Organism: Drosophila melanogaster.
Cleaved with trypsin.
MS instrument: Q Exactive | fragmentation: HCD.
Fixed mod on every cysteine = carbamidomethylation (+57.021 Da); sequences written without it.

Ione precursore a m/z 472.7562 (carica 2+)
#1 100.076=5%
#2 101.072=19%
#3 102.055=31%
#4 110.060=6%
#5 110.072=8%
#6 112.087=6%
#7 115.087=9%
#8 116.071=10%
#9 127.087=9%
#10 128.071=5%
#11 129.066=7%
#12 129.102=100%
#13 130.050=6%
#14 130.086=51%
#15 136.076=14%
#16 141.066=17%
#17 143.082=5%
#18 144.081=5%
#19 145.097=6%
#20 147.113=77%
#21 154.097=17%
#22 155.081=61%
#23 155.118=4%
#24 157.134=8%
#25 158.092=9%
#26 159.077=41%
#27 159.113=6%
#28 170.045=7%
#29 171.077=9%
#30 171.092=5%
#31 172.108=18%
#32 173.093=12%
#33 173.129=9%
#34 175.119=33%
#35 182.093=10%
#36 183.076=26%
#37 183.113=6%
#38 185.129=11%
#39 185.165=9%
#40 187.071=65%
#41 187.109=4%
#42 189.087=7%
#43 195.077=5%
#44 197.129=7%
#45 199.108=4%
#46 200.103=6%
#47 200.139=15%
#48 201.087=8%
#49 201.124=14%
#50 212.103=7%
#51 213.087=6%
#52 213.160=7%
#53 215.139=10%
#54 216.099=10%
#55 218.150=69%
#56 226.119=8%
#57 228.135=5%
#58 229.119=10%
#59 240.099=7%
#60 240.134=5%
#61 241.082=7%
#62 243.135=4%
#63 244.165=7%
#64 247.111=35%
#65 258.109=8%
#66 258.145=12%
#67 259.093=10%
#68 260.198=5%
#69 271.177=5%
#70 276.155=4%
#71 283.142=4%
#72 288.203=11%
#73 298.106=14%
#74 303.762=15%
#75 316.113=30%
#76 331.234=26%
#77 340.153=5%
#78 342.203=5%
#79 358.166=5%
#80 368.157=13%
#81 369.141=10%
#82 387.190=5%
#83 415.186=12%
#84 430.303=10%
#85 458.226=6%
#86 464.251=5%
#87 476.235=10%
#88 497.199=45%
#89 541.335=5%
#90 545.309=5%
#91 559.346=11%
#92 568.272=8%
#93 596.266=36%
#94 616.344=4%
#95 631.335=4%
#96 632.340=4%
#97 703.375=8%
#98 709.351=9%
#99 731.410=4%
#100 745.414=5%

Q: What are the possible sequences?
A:
* QAGEEVIAK	confident, 99%

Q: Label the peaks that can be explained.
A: {"129.102": "y1-H2O", "147.113": "y1", "218.150": "y2", "130.086": "y1-NH3", "497.199": "b5-H2O", "596.266": "b6-H2O", "102.055": "immonium E", "316.113": "int. GEE", "183.076": "b2-NH3", "331.234": "y3", "101.072": "a1", "172.108": "a2", "200.139": "y2-H2O", "201.124": "y2-NH3", "298.106": "int. GEE-H2O", "368.157": "b4-H2O", "415.186": "int. GEEV", "559.346": "y5", "182.093": "b2-H2O", "369.141": "b4-NH3", "430.303": "y4", "709.351": "b7-H2O", "258.109": "int. AGE", "240.099": "b3-NH3", "200.103": "b2", "541.335": "y5-H2O", "342.203": "int. EVI", "745.414": "y7"}

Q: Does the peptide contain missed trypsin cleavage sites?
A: No missed cleavages.

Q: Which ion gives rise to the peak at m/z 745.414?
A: The annotation at m/z 745.414 is y7, which stands for the last 7 residues (GEEVIAK), charge 1+.